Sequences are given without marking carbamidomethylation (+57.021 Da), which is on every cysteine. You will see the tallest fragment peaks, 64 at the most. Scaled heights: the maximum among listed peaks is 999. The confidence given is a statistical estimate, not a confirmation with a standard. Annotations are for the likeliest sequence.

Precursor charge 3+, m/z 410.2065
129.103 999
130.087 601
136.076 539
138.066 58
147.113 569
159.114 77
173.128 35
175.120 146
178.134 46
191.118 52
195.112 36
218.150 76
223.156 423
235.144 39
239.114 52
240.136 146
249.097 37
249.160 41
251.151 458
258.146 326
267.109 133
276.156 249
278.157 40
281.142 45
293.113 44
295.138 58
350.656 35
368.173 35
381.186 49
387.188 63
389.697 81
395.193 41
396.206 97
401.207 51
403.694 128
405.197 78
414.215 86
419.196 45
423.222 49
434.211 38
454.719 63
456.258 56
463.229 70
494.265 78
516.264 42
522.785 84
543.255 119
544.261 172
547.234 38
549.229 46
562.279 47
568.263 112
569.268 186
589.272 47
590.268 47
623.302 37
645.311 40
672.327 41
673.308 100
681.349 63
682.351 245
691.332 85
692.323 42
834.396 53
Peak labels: y1 147.11, y2 276.16, y3 423.22, y4 494.27, y5 623.30, y7 834.40, b2 267.11, b6++ 368.17, b7++ 403.69, y1-H2O 129.10, y1-NH3 130.09, y2-H2O 258.15, b2-H2O 249.10, b5-NH3 589.27, b5-NH3++ 295.14, a2 239.11
Match: HEKPNEAFEK (90%)
PTMs: none | Calculated monoisotopic mass: 1227.5884 Da | Share of listed intensity explained: 43% | Bond coverage: 7 of 9 | Protein's organism: Bombyx mori | Order not fixed by the main ion series: H1-E2, P4-N5

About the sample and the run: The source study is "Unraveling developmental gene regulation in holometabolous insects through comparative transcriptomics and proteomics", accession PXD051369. The specimen is from Bombyx mori. Experimental condition: material: whole animal; time: pupa, day 3 post-pupation; stage: pupa. enzyme=trypsin. The spectra come from Orbitrap Exploris 480, and fragmentation was by HCD.